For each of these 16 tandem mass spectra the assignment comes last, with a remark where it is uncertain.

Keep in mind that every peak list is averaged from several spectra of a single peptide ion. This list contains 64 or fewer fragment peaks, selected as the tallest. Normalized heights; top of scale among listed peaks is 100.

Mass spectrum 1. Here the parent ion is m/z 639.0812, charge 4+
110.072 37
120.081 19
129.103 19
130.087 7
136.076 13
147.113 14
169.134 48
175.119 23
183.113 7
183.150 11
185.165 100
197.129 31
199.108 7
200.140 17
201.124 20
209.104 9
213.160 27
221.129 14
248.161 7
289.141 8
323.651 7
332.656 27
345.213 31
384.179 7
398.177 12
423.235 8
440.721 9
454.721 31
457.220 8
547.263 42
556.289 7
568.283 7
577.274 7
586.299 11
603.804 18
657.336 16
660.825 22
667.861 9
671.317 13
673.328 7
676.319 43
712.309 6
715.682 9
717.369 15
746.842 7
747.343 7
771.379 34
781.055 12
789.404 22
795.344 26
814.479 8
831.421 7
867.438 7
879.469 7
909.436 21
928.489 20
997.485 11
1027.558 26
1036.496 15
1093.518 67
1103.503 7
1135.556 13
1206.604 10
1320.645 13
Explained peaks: y1 at 175.119; y3 at 423.235; y4 at 586.299; y5 at 657.336; y6 at 771.379; y7++ at 454.721; y9 at 1036.496; y10 at 1093.518; y10++ at 547.263; y11 at 1206.604; y11++ at 603.804; y12 at 1320.645; y12++ at 660.825; y13++ at 717.369; y20+++ at 715.682; y22+++ at 781.055; b2 at 213.160; y4-H2O at 568.283; a2 at 185.165; internal PV-CO at 169.134; internal PV at 197.129; internal AH at 209.104; internal PVAGHD at 577.274; imm H at 110.072; imm F at 120.081; imm Y at 136.076
Possible identities:
* VIPVAGHDSMLLNIGGAHNAYFTR	99%

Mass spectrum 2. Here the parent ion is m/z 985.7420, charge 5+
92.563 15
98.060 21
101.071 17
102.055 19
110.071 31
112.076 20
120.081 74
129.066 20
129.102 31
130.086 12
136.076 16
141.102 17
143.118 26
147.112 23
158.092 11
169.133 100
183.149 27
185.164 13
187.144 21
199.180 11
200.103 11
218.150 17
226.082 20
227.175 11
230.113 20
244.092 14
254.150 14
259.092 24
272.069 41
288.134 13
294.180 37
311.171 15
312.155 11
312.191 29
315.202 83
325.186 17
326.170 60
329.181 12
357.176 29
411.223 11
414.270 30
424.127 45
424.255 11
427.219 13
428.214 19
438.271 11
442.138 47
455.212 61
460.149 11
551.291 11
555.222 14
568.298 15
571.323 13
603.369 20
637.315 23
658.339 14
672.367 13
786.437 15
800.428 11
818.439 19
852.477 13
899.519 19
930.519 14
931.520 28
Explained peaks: y1 at 147.112; y2 at 218.150; y3 at 315.202; y4 at 414.270; y6 at 658.339; y7 at 786.437; y8 at 899.519; b8 at 818.439; b9 at 931.520; y1-H2O at 129.102; y1-NH3 at 130.086; b6-H2O at 571.323; b7-H2O at 672.367; b8-H2O at 800.428; a2 at 143.118; internal PIT-H2O at 294.180; internal DVP at 312.155; internal PIT at 312.191; internal PVE at 326.170; internal QLD at 357.176; internal AQLD at 428.214; internal PVEE at 455.212; internal PVEEI at 568.298; imm Q at 101.071; imm E at 102.055; imm H at 110.071; imm F at 120.081
Possible identities:
* VAFGTLTQLVLEN(+0.98)APVEEIETVAALSHAVGLPITLAQLDIKEDVPAK	60%

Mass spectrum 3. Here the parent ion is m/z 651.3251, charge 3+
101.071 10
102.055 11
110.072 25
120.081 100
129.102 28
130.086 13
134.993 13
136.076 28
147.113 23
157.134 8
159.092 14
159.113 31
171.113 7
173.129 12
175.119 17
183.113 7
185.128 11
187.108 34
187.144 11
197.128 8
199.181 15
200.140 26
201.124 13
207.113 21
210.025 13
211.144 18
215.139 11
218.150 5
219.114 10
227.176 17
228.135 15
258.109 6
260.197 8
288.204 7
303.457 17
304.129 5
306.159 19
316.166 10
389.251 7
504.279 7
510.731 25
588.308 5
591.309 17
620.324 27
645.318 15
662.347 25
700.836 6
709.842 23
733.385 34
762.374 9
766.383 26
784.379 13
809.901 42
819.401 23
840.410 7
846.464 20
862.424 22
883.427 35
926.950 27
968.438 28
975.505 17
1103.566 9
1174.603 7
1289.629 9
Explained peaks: y1 at 147.113; y3 at 389.251; y4 at 504.279; y5 at 591.309; y6 at 662.347; y7 at 733.385; y8 at 846.464; y9 at 975.505; y10 at 1103.566; y11 at 1174.603; y12 at 1289.629; y12++ at 645.318; y13++ at 709.842; y14++ at 766.383; y15++ at 809.901; y16++ at 883.427; y17++ at 926.950; b2 at 187.108; y1-H2O at 129.102; y1-NH3 at 130.086; y13-H2O++ at 700.836; b3-H2O at 316.166; a2 at 159.113; internal LA-CO at 157.134; internal SL-CO at 173.129; internal SL-H2O at 183.113; internal LA at 185.128; internal SL at 201.124; internal QE at 258.109; imm Q at 101.071; imm E at 102.055; imm F at 120.081
Possible identities:
* VSFSLEDAQELAASDNKK	99%

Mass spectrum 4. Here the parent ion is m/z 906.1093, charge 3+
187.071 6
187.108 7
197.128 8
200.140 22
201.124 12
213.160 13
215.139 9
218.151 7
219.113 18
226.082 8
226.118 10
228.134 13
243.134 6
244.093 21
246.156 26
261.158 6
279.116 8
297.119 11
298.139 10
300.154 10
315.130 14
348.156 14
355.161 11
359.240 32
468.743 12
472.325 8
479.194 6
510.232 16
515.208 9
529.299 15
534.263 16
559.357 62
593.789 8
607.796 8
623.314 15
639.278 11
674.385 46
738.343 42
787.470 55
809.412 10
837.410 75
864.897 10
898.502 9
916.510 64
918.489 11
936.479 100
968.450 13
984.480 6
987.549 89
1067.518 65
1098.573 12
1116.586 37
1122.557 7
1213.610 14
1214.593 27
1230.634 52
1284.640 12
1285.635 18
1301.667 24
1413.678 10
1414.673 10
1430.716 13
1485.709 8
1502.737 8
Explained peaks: y2 at 246.156; y3 at 359.240; y4 at 472.325; y5 at 559.357; y6 at 674.385; y7 at 787.470; y8 at 916.510; y9 at 987.549; y10 at 1116.586; y14 at 1502.737; b2 at 187.108; b5 at 510.232; b6 at 623.314; b7 at 738.343; b8 at 837.410; b9 at 936.479; b9++ at 468.743; b10 at 1067.518; b10++ at 534.263; b11 at 1214.593; b11++ at 607.796; b12 at 1285.635; b13 at 1414.673; b14 at 1485.709; y8-H2O at 898.502; y10-H2O at 1098.573; y11-H2O at 1213.610; y12-H2O at 1284.640; y13-H2O at 1413.678; a8 at 809.412; internal AN(+0.98) at 187.071; internal SI at 201.124; internal EL-CO at 215.139; internal FA at 219.113; internal EL at 243.134; internal MF at 279.116; internal ALD at 300.154; internal FAE at 348.156; internal MFAE at 479.194
Possible identities:
* VSDHALDVVMFAEAN(+0.98)EAELDSILAR	99%

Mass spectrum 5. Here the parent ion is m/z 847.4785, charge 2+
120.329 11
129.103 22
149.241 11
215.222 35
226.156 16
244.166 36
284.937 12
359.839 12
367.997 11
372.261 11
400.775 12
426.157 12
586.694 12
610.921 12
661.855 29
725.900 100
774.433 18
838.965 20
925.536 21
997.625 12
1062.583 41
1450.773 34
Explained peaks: y2 at 244.166; y3 at 372.261; b8 at 925.536; b9 at 1062.583; b11++ at 661.855; b12 at 1450.773; b12++ at 725.900; b13++ at 774.433; y1-H2O at 129.103; y2-H2O at 226.156; precursor-NH3++ at 838.965
Possible identities:
* VKAQDVQRHPYKPK	90%

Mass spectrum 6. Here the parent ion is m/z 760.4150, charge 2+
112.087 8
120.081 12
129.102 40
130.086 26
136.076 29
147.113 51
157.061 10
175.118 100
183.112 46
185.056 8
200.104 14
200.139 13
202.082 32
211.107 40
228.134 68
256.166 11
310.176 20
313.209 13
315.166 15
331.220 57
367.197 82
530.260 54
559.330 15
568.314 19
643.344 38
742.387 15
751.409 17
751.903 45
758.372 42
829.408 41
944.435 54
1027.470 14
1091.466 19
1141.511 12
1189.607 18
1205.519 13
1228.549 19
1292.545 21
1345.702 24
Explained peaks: y1 at 175.118; y2 at 331.220; y4 at 559.330; y9++ at 568.314; b3 at 256.166; b11 at 1189.607; b12 at 1345.702; y2-H2O at 313.209; y6-NH3 at 742.387; b4-H2O at 367.197; a2 at 129.102; precursor-H2O++ at 751.409; precursor-NH3++ at 751.903; imm R-NH3 at 112.087; imm F at 120.081
Possible identities:
* VGVETFKAEVERR	90%

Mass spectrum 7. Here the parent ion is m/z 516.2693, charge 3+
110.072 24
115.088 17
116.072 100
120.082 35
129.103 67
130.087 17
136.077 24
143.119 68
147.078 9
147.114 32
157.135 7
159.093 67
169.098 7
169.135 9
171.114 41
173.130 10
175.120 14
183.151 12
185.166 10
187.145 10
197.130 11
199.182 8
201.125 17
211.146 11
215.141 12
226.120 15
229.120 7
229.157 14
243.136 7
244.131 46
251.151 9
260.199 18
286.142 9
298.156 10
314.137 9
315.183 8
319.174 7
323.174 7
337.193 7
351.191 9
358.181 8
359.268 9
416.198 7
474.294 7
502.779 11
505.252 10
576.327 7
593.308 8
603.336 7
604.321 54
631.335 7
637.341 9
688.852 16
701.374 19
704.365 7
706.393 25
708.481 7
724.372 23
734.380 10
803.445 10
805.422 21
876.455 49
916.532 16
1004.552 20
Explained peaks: y1 at 147.114; y2 at 260.199; y3 at 359.268; y4 at 474.294; y5 at 603.336; y6 at 734.380; y7 at 805.422; y8 at 876.455; y9 at 1004.552; y9++ at 502.779; y11++ at 631.335; y12++ at 688.852; y13++ at 724.372; b2 at 171.114; b3 at 286.142; y1-H2O at 129.103; y1-NH3 at 130.087; a2 at 143.119; imm W at 159.093
Possible identities:
* VADAWKAAMEDVLK	99%

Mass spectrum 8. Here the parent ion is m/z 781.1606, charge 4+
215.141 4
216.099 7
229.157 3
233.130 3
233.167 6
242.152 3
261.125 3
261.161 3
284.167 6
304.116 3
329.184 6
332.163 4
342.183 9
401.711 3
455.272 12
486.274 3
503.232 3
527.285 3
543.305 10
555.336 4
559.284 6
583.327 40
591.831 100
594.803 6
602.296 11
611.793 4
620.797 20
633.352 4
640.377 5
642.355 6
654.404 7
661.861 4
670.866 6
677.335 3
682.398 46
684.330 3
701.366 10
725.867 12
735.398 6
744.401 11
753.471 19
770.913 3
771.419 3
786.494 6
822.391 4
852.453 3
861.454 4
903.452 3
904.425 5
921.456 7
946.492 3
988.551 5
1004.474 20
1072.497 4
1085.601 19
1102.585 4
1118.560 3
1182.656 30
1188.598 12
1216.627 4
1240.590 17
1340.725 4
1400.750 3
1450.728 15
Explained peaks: y7 at 786.494; y9 at 988.551; y10 at 1085.601; y10++ at 543.305; y11 at 1182.656; y11++ at 591.831; y12++ at 642.355; y13 at 1340.725; y13++ at 670.866; y14++ at 744.401; y16++ at 861.454; b12 at 1216.627; b14 at 1400.750; y12-H2O++ at 633.352; y13-H2O++ at 661.861; y14-H2O++ at 735.398; y15-H2O++ at 770.913; y16-H2O++ at 852.453; b4-H2O at 455.272; b6-H2O at 583.327; internal PY-CO at 233.130; internal PY at 261.125; internal TSD at 304.116; internal PYA at 332.163; internal AGNV at 342.183; internal PYAGN at 503.232; internal PYAGNV at 602.296; y15-H2O++ isotope at 771.419
Possible identities:
* VIPYAGNVVTSDIAYAFGTPPSDAEAIKVR	90%

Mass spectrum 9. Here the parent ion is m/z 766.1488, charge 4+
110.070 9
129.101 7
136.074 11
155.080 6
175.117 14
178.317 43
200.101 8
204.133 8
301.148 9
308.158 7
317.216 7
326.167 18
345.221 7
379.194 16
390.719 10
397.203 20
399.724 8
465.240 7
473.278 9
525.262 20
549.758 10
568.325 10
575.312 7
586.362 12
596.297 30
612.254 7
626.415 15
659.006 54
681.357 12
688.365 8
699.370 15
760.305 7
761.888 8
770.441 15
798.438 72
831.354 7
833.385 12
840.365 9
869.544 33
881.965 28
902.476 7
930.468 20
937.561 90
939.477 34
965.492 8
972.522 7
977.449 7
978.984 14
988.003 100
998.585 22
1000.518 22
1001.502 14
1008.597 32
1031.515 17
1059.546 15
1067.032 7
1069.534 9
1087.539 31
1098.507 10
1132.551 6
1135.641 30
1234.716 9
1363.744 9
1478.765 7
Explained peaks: y1 at 175.117; y3 at 345.221; y4 at 473.278; y5 at 586.362; y8 at 869.544; y9 at 998.585; y10 at 1135.641; y10++ at 568.325; y11 at 1234.716; y12 at 1363.744; y13 at 1478.765; y16++ at 881.965; y17++ at 939.477; y18++ at 988.003; y18+++ at 659.006; y19++ at 1031.515; y20++ at 1067.032; y21++ at 1132.551; b6 at 699.370; b7 at 798.438; b7++ at 399.724; b8++ at 465.240; b9 at 1000.518; b10 at 1087.539; y17-H2O++ at 930.468; y18-H2O++ at 978.984; b6-H2O at 681.357; b7-H2O++ at 390.719; b10-H2O at 1069.534; a7 at 770.441; a9 at 972.522; a10 at 1059.546; precursor-NH3++++ at 761.888; internal QA at 200.101; internal PN(+0.98)GNLD at 612.254; imm H at 110.070
Possible identities:
* VRDQLSVMASPN(+0.98)GNLDEVHEGLLLQAVR	95%

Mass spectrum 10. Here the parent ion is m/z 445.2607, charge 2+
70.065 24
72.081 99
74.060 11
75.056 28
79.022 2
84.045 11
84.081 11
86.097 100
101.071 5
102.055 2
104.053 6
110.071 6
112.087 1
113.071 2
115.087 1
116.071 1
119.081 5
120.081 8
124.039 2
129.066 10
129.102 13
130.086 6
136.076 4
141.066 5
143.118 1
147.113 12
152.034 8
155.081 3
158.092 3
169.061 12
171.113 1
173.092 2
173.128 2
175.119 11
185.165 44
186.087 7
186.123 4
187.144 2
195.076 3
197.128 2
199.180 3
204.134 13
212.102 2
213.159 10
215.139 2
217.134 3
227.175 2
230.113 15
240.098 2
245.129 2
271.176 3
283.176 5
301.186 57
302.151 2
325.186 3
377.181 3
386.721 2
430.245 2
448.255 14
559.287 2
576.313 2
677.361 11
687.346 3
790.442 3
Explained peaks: y1 at 147.113; y2 at 204.134; y3 at 301.186; y4 at 448.255; y5 at 576.313; y6 at 677.361; y7 at 790.442; b2 at 213.159; y1-H2O at 129.102; y1-NH3 at 130.086; y2-H2O at 186.123; y3-H2O at 283.176; y4-H2O at 430.245; y5-NH3 at 559.287; y7-H2O++ at 386.721; a2 at 185.165; internal PG at 155.081; internal LT-CO at 187.144; internal LT-H2O at 197.128; internal TQ-H2O at 212.102; internal LT at 215.139; internal FP-CO at 217.134; internal TQ at 230.113; internal FP at 245.129; internal FPG at 302.151; internal TQF at 377.181; imm P at 70.065; imm V at 72.081; imm T at 74.060; imm Q-NH3 at 84.045; imm K-NH3 at 84.081; imm L/I at 86.097; imm Q at 101.071; imm F at 120.081
Possible identities:
* VLTQFPGK	99%

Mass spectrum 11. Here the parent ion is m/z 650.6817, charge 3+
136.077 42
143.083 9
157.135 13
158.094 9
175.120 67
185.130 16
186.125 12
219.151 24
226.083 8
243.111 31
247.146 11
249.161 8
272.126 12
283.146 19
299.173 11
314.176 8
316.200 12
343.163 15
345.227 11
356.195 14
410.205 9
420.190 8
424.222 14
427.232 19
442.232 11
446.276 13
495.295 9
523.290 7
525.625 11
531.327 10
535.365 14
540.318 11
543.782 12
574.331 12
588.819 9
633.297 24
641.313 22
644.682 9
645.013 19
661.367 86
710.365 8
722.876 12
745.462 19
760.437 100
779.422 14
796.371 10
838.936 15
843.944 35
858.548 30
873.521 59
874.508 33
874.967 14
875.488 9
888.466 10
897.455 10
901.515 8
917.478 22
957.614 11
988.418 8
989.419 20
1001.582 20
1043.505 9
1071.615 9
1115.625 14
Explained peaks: y1 at 175.120; y5 at 531.327; y13+++ at 525.625; b2 at 247.146; b9++ at 588.819; b11++ at 710.365; b14++ at 838.936; b15++ at 888.466; y1-NH3 at 158.094; y12-NH3++ at 722.876; y13-NH3++ at 779.422; y14-NH3++ at 843.944; y15-NH3++ at 917.478; a2 at 219.151; precursor-H2O+++ at 644.682; precursor-NH3+++ at 645.013; internal RNFR at 574.331
Possible identities:
* VFEINRNFRNEGISVR	90%

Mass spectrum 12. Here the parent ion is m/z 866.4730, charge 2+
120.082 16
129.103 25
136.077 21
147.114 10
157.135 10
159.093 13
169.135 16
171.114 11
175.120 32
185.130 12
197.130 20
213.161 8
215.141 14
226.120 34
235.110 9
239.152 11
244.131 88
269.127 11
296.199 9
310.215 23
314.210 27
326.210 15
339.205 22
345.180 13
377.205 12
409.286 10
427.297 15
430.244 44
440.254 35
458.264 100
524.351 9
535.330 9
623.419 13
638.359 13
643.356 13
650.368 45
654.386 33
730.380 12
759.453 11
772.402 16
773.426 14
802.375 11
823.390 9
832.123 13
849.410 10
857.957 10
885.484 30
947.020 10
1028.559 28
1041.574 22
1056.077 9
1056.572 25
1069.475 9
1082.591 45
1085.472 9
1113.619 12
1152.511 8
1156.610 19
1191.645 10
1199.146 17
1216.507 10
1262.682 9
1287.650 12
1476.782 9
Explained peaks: y1 at 175.120; y5 at 650.368; y10 at 1191.645; y11 at 1262.682; y13 at 1476.782; b10 at 1082.591; y13-NH3++ at 730.380; b2-NH3 at 239.152; imm Y at 136.077
Possible identities:
* VRDVAAELLDIYAQR	90%

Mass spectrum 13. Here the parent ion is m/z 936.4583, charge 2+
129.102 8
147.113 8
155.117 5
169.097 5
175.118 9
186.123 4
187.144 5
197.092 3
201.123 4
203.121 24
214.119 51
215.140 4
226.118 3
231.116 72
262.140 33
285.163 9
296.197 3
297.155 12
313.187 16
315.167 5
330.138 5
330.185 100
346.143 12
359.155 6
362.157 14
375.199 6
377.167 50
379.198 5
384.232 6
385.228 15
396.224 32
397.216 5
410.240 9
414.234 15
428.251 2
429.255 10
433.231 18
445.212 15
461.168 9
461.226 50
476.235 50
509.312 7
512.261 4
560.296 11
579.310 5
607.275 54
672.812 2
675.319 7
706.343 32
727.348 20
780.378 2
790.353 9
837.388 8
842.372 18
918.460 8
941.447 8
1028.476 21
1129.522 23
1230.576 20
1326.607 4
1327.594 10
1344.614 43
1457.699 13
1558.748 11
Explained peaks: y1 at 175.118; y3 at 375.199; y4 at 512.261; y6 at 727.348; y7 at 842.372; y8 at 941.447; y9 at 1028.476; y10 at 1129.522; y11 at 1230.576; y14++ at 780.378; b2 at 214.119; b3 at 313.187; b4 at 414.234; y11-NH3++ at 607.275; y12-H2O at 1327.594; b2-NH3 at 197.092; b4-H2O at 396.224; b5-H2O at 509.312; a2 at 186.123; internal NVT-H2O at 297.155; internal NVT at 315.167; internal NVTI at 428.251
Possible identities:
* VNVTIN(+0.98)TTSVDTNHAER	90%
* VN(+0.98)VTINTTSVDTNHAER	10%
Same sequence; the site is what is uncertain.

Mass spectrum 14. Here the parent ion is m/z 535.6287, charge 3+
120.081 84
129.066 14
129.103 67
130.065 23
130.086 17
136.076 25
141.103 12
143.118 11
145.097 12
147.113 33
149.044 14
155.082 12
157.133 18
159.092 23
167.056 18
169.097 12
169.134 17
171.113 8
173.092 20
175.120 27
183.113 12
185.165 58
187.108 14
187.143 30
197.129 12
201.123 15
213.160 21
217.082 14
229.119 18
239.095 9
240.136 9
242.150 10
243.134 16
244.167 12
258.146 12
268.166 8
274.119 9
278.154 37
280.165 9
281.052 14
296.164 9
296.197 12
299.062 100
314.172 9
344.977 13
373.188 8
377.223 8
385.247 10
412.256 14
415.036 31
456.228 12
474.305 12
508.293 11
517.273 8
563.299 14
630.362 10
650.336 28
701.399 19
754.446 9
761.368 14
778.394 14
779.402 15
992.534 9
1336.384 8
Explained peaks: y1 at 147.113; y2 at 278.154; y3 at 377.223; y4 at 563.299; y5 at 650.336; y6 at 778.394; y8 at 992.534; b2 at 213.160; b4 at 385.247; y1-H2O at 129.103; y1-NH3 at 130.086; y6-NH3 at 761.368; b3-H2O at 296.197; a2 at 185.165; internal SWV at 373.188; imm W at 159.092
Possible identities:
* VLTAIDTLQSWVMK	99%

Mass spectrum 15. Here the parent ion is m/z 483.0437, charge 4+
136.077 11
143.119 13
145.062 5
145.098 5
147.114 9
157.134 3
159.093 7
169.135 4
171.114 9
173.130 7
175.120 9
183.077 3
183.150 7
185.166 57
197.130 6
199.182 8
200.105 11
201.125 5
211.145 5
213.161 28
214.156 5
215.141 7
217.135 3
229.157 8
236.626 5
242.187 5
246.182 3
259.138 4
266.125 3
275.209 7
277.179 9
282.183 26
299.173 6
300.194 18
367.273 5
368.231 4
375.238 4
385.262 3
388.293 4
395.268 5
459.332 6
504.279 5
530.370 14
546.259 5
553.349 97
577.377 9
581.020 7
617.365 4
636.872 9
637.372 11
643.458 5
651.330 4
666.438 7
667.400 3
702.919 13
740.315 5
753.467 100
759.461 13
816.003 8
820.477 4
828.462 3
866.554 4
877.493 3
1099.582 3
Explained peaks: y1 at 147.114; y2 at 275.209; y3 at 388.293; y4 at 459.332; y5 at 530.370; y6 at 643.458; y11++ at 667.400; y12++ at 702.919; y13++ at 759.461; y14++ at 816.003; b2 at 171.114; b3 at 299.173; a2 at 143.119; imm Y at 136.077
Possible identities:
* VAQIIAEREYLIAALKK	99%

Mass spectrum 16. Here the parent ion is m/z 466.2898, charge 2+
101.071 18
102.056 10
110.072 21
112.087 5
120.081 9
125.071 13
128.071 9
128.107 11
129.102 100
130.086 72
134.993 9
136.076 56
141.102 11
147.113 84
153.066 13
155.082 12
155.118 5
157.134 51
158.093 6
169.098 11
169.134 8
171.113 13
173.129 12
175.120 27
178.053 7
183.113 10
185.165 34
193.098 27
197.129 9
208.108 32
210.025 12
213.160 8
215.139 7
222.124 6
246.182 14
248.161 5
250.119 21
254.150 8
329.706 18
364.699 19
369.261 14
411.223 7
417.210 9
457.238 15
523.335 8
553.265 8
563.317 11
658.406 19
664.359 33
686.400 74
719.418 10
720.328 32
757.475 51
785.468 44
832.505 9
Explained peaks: y1 at 147.113; y2 at 246.182; y5 at 563.317; y6 at 719.418; y7 at 832.505; b2 at 213.160; b3 at 369.261; b5 at 523.335; b6 at 686.400; b7 at 785.468; y1-H2O at 129.102; y1-NH3 at 130.086; a2 at 185.165; a6 at 658.406; a7 at 757.475; internal PGYV at 417.210; imm R-NH3 at 112.087; imm Y at 136.076
Possible identities:
* VLRPGYVK	99%

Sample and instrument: Species of origin: Escherichia coli. Fragmented by HCD.